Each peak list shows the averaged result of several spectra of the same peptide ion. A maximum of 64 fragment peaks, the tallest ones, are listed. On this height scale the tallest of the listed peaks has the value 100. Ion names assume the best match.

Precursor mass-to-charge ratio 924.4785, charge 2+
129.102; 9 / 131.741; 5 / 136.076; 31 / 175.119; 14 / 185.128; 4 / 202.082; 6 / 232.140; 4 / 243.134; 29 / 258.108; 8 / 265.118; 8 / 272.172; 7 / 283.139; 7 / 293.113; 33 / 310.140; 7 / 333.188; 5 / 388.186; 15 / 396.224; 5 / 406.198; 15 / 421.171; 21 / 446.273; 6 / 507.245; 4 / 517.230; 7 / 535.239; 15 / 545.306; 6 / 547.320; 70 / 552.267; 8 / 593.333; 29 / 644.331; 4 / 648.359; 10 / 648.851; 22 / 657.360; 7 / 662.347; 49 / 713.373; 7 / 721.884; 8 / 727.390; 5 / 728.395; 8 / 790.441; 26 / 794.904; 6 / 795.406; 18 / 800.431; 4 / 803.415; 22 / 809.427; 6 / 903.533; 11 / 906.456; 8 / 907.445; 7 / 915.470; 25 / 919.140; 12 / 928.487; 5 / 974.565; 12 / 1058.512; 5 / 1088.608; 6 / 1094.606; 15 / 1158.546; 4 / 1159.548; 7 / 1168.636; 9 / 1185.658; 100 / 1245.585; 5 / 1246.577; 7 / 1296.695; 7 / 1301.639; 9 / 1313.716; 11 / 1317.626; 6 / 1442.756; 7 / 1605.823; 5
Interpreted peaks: 1185.658 is y11 | 547.320 is y5 | 662.347 is y6 | 293.113 is int. YE | 136.076 is Imm-Y | 593.333 is y11 2+ | 243.134 is b2 | 790.441 is y7 | 915.470 is prec-H2O 2+ | 803.415 is y14 2+ | 648.851 is y12-NH3 2+ | 421.171 is int. YEQ | 388.186 is b3-H2O | 535.239 is b4 | 406.198 is b3 | 175.119 is y1 | 974.565 is y9 | 903.533 is y8 | 1313.716 is y12 | 648.359 is y12-H2O 2+ | 1301.639 is b11 | 721.884 is y13 2+ | 258.108 is int. EQ | 265.118 is int. YE-CO | 283.139 is int. PNA | 1296.695 is y12-NH3 | 1442.756 is y13 | 517.230 is b4-H2O | 657.360 is y12 2+ | 713.373 is y13-NH3 2+ | 446.273 is y4 | 1088.608 is y10 | 794.904 is y14-NH3 2+ | 333.188 is y3 | 1058.512 is b9 | 396.224 is int. PNAI | 1605.823 is y14 | 185.128 is int. AI | 232.140 is y2 | 507.245 is a4 | 644.331 is y6-H2O
Candidate: EIYEQPNAIKN[+0.9840]TLTGR, high
Mods: deamidation on N11
Cleavages seen: 14 of 15
Organism: Escherichia coli
Stretches of unproven order: E1-I2

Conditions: Origin (species): Escherichia coli. The peptide ions were fragmented by HCD.